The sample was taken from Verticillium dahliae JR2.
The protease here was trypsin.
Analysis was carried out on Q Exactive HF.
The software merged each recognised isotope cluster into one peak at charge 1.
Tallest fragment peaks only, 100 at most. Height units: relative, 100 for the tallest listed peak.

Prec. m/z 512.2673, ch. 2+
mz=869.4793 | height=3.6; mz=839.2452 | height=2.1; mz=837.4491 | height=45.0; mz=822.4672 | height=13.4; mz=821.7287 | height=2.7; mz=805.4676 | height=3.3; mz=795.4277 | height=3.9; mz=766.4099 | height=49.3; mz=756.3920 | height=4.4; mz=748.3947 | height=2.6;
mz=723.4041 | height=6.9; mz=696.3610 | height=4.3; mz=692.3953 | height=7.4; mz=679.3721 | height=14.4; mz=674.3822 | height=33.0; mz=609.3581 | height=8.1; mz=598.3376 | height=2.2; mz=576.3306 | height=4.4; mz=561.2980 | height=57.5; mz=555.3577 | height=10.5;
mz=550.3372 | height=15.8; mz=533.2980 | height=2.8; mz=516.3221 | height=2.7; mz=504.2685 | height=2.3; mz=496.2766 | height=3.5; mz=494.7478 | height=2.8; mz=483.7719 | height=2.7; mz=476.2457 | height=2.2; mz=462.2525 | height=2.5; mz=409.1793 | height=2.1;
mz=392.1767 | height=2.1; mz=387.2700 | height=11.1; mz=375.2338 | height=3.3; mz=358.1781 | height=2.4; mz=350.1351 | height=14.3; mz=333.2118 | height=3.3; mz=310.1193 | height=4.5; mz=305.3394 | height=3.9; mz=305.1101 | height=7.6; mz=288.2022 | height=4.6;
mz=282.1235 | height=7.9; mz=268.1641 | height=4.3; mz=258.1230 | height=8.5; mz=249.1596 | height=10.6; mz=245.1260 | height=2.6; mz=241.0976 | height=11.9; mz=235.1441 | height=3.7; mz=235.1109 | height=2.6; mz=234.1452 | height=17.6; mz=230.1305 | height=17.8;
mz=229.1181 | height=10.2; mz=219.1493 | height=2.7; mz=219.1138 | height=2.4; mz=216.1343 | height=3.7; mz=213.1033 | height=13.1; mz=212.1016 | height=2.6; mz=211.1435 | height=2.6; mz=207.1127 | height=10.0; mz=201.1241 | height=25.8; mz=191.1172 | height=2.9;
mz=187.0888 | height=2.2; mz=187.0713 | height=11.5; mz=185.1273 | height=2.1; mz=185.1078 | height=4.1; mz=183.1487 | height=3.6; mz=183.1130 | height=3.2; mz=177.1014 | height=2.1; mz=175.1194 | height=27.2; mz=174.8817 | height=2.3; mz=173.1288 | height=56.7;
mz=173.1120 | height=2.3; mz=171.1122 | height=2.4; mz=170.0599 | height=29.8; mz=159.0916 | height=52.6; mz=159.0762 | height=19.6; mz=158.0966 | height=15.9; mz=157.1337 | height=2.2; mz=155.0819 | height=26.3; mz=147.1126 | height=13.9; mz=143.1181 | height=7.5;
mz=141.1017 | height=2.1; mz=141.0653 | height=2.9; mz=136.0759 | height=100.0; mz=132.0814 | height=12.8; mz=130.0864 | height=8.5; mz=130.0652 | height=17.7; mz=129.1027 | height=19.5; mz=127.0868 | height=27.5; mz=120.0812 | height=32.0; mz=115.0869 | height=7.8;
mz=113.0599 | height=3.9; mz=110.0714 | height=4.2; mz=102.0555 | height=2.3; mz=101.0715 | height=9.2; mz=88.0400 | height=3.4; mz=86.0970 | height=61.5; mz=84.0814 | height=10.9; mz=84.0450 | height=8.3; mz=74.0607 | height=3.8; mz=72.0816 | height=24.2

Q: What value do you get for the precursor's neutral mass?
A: Evaluating 2 × (m/z − 1.00728) gives 1022.520 Da.

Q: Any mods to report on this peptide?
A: Negative.

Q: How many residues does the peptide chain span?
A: Length: 8 residues.

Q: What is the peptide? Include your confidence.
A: WASEYVLR, firm

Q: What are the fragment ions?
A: y1 175.1194, y2 288.2022, y3 387.2700, y4 550.3372, y5 679.3721, y6 766.4099, y7 837.4491, b2 258.1230, y4-NH3 533.2980, y6-H2O 748.3947, a2 230.1305, immonium V 72.0816, immonium E-H2O 84.0450, immonium L/I 86.0970, immonium E 102.0555, immonium Y 136.0759, immonium W 159.0916

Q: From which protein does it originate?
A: Alpha-aminoadipate reductase (BJF96_g502, A0AA45ARC2), residues 945 to 952 (shared; other genes: 1).

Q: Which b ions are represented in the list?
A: b2.